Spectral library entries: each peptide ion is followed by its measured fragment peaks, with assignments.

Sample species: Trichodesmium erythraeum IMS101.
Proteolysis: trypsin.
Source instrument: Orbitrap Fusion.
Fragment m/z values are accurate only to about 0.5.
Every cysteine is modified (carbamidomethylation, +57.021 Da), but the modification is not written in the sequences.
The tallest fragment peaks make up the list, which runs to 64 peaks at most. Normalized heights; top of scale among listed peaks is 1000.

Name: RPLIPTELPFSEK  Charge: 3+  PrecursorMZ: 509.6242
[129.15, 52]
[130.25, 55]
[147.14, 75] y1
[157.04, 36]
[171.14, 46]
[181.09, 47]
[199.16, 57]
[217.19, 113]
[245.07, 68]
[254.21, 48] b2
[258.14, 39] y2-18
[276.22, 55] y2
[282.17, 57]
[304.17, 131] y5^2
[310.15, 47]
[314.18, 51]
[328.11, 50]
[332.19, 98]
[333.22, 34]
[339.23, 53] a3
[349.20, 41] b3-18
[363.20, 303] y3
[364.23, 41] y3+i
[367.21, 348] b3
[368.22, 69] b3+i
[381.21, 69]
[395.21, 54]
[433.26, 34]
[443.17, 69]
[452.30, 452]
[453.38, 114]
[461.19, 90] b8^2
[480.31, 799] b4
[481.32, 203] b4+i
[589.29, 90] y5-18
[607.31, 1000] y5
[608.29, 282] y5+i
[609.31, 37]
[634.38, 51]
[660.39, 136] b6-18
[661.46, 67] b6-18+i
[678.37, 69] b6
[720.34, 161] y6
[721.33, 80] y6+i
[761.49, 40]
[762.42, 42]
[763.42, 76]
[779.44, 172] a7
[780.42, 76]
[789.43, 213] b7-18
[790.43, 107] b7-18+i
[807.42, 579] b7
[808.42, 291] b7+i
[809.43, 40]
[849.36, 97] y7
[850.37, 44] y7+i
[874.49, 36]
[892.48, 38]
[902.48, 72] b8-18
[920.52, 38] b8
[950.48, 90] y8
[951.47, 42] y8+i
[960.44, 60]
[1047.47, 42] y9
Match confidence: almost certain

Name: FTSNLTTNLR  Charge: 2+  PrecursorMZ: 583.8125
[128.85, 69]
[129.21, 99]
[130.19, 77]
[136.14, 143]
[147.12, 109]
[172.09, 99]
[175.12, 292] y1
[176.13, 492]
[186.13, 85]
[202.10, 161]
[215.09, 86]
[217.19, 199]
[221.12, 367] a2
[228.11, 68]
[231.05, 166] b2-18
[249.14, 111] b2
[288.19, 107] y2
[297.13, 79]
[315.15, 119]
[318.10, 95] b3-18
[332.13, 100]
[340.15, 92]
[385.17, 125] y3-17
[402.24, 85] y3
[405.13, 75]
[413.09, 67]
[420.93, 68]
[427.17, 70]
[433.17, 76] b4-17
[442.15, 84]
[450.14, 67] b4
[459.16, 83]
[480.23, 205]
[503.28, 354] y4
[504.29, 78] y4+i
[545.23, 80] b5-18
[557.22, 90]
[560.22, 76]
[578.18, 74]
[586.29, 94] y5-18
[588.27, 66]
[595.28, 462]
[596.25, 159]
[604.35, 959] y5
[605.25, 283] y5+i
[606.29, 149]
[699.41, 66] y6-18
[708.33, 127]
[717.39, 354] y6
[718.39, 185] y6+i
[735.33, 75]
[814.42, 68] y7-17
[831.48, 408] y7
[832.41, 120] y7+i
[833.48, 71]
[838.42, 70]
[900.37, 80]
[901.43, 124] y8-17
[918.43, 1000] y8
[919.42, 451] y8+i
[920.44, 101]
[923.47, 69]
[1019.49, 150] y9
[1020.52, 88] y9+i
Match confidence: almost certain